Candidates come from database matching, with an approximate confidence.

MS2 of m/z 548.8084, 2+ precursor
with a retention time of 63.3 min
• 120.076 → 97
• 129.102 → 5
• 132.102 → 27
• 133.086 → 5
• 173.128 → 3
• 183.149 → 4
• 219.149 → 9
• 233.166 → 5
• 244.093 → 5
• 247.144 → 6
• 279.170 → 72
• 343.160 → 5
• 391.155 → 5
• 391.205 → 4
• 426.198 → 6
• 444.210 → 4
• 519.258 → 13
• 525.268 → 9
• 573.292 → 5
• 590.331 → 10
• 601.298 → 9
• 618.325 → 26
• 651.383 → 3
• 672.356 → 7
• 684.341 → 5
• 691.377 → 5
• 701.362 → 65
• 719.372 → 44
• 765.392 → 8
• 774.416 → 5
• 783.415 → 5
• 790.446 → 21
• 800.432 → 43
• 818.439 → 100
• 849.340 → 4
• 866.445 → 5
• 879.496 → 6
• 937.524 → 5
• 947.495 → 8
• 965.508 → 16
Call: KFDQVTVFL, probability 99%
Modified residues: none
Precursor error: +5.3 ppm
Matched intensity: 71%
Bond coverage: 5 of 8
Source protein: ATP-binding cassette sub-family C member 4 (ABCC4, O15439)
Location: 204-212
Protein's organism: Homo sapiens
Precursor neutral mass: 1095.602 Da
Stretches of unproven order: K1-Q4
Interpreted peaks: 818.44 = b7, 279.17 = y2, 701.36 = b6-H2O, 719.37 = b6, 800.43 = b7-H2O, 132.10 = y1, 618.33 = b5, 790.45 = a7, 965.51 = b8, 519.26 = b4, 590.33 = a5, 219.15 = int. VF-CO, 601.30 = b5-NH3, 947.50 = b8-H2O, 247.14 = int. VF, 691.38 = a6, 343.16 = int. DQV, 244.09 = int. DQ, 444.21 = int. DQVT

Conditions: Sample species: Homo sapiens. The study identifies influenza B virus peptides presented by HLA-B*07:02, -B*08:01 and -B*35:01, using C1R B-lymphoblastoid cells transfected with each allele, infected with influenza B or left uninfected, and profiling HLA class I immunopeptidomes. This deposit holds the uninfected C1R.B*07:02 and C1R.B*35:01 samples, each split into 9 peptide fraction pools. The sample: strain: C1R.B*35:01; material: B-lymphoblastoid cells; genotype: transfected with HLA-B*35:01; treatment: uninfected; extract: HLA class I peptides immunopurified with W6/32 antibody; fraction: pool 3. No protease digestion was performed before the peptides were measured. MS/MS acquired on Q Exactive.